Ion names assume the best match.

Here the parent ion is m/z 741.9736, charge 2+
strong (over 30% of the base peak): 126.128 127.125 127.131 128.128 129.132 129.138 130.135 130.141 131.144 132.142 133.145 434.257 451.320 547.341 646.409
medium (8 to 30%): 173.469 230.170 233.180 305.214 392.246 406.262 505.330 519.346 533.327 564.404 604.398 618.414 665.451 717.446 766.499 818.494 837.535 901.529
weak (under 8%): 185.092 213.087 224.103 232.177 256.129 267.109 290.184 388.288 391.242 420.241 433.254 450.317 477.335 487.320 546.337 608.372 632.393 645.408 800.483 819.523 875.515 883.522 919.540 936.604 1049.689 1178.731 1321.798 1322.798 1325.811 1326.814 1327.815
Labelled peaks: [(451.320, "y1 +K[iTRAQ8plex]"), (564.404, "y2 +L"), (665.451, "y3 +T"), (766.499, "y4 +T"), (837.535, "y5 +A"), (936.604, "y6 +V"), (1049.689, "y7 +L"), (434.257, "b1 +[iTRAQ8plex]-E"), (547.341, "b2 +L"), (646.409, "b3 +V"), (717.446, "b4 +A"), (818.494, "b5 +T"), (919.540, "b6 +T"), (819.523, "y5-H2O"), (800.483, "b5-H2O"), (901.529, "b6-H2O"), (406.262, "a1"), (519.346, "a2"), (618.414, "a3"), (305.214, "cleaved tag")]
Proposed sequence: [iTRAQ8plex]-ELVATTLK[iTRAQ8plex] (firm, 99%)
Modifications: an iTRAQ 8-plex tag on the N-terminus and an iTRAQ 8-plex tag on K8
Chemical formula: C53[13C]14H119N15[15N]2O19
Monoisotopic mass: 1481.9279 Da
Error: +3.2 ppm
Matched intensity: 25%

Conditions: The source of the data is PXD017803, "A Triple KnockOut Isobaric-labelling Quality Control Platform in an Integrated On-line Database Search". The analysed material came from Saccharomyces cerevisiae. The study presents a quality control platform for isobaric-tag (TMTpro) quantification built on a Triple Knock-Out yeast digest standard, in which knockout channels reveal ratio compression from ion interference. Labelled standard digests are acquired with different acquisition methods to compare interference and instrument performance. Digestion enzyme: trypsin. Fragmentation method: HCD.